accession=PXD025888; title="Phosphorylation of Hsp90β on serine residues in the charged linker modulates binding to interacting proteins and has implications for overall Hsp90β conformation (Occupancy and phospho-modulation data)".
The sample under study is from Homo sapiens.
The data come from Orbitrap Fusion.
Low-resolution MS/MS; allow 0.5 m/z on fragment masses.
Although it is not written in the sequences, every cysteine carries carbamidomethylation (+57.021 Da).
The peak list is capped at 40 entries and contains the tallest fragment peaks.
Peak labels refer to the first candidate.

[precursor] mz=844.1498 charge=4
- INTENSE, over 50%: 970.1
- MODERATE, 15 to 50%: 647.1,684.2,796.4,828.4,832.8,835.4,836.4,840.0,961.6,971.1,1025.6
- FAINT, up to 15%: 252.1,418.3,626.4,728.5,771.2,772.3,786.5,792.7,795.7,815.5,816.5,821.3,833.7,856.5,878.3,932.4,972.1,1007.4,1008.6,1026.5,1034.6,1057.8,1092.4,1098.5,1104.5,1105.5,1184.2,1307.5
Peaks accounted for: none made
Proposed peptide: unidentified
Measured neutral mass: 3372.570 Da